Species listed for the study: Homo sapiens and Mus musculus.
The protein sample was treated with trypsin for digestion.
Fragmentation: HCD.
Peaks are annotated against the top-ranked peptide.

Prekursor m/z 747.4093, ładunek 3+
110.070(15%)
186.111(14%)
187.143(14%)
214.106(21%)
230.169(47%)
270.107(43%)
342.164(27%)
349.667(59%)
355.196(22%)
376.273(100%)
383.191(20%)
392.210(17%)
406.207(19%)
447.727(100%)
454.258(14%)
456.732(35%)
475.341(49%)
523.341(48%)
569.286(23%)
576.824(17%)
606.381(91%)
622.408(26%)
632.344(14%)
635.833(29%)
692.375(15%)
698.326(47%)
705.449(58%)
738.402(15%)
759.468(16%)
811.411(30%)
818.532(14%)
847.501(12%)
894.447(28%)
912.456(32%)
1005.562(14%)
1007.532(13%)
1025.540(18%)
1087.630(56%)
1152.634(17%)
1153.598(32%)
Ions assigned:
376.273	y1
447.727	b6-H2O^2+
606.381	y3
349.667	b4^2+
705.449	y4
1087.630	y8
475.341	y2
698.326	b4
230.169	cleaved tag
270.107	internal PGD
456.732	b6^2+
912.456	b6
1153.598	b8
811.411	b5
894.447	b6-H2O
569.286	b3
383.191	internal PGDI
406.207	b5^2+
1025.540	b7
110.070	H immonium
454.258	b2
818.532	y5
1007.532	b7-H2O
Best candidate: (+229.16)-SHDEITIQPGDIVMVK(+229.16), fairly confident
Mods: a TMT 6/10/11-plex tag on the N-terminus and a TMT 6/10/11-plex tag on K16 | Formula: C93[13C]8H168N22[15N]2O30S | Calculated monoisotopic mass: 2239.2288 Da | Error: -10.1 ppm | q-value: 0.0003